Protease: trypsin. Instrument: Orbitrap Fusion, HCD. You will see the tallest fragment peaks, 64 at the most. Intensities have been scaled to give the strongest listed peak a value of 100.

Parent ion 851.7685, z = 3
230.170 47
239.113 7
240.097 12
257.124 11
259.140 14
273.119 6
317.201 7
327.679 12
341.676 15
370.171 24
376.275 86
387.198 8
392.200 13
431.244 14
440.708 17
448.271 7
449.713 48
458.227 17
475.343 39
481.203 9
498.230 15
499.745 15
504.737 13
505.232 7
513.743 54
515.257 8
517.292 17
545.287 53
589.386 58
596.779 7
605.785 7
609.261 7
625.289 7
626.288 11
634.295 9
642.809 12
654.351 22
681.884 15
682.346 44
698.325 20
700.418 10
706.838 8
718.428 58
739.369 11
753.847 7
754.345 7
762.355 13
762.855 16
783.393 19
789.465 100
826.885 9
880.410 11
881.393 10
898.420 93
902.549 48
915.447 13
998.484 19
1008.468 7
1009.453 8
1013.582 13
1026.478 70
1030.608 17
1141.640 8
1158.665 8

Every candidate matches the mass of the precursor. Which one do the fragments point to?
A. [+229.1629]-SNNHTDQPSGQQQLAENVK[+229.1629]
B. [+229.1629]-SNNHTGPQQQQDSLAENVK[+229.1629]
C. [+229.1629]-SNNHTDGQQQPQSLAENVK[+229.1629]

Option: A; peptide: [+229.1629]-SNNHTDQPSGQQQLAENVK[+229.1629]. Ion matches (b and y): 23 for A, 13 for B and 15 for C.

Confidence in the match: 99%
Peak annotations: y5 at 789.465, b6 at 898.420, y1 at 376.275, b7 at 1026.478, y3 at 589.386, y4 at 718.428, b7^2 at 513.743, b3 at 545.287, y6 at 902.549, b6^2 at 449.713, cleaved tag at 230.170, b4 at 682.346, y2 at 475.343, internal-QPSG at 370.171, a4 at 654.351, b11^2 at 698.325, b5 at 783.393, a7 at 998.484, b6-H2O^2 at 440.708, y7 at 1030.608, a3 at 517.292, b12^2 M+1 at 762.855, b4^2 at 341.676, internal-PSGQQ at 498.230, b2 at 431.244, y7-NH3 at 1013.582, b12^2 at 762.355, b7-H2O^2 at 504.737, b5^2 at 392.200, internal-PSGQQQ at 626.288, b6-H2O at 880.410, internal-QQ at 257.124, y4-H2O at 700.418, b6-NH3 at 881.393, b10^2 at 634.295, b7-NH3 at 1009.453, y8-NH3 at 1141.640, y8 at 1158.665, b10-H2O^2 at 625.289, b9^2 at 605.785, b9-H2O^2 at 596.779, b1 at 317.201, internal-HT at 239.113, b7-H2O at 1008.468, b12-NH3^2 M+1 at 754.345, b7-NH3^2 at 505.232, b12-NH3^2 at 753.847, internal-SGQ at 273.119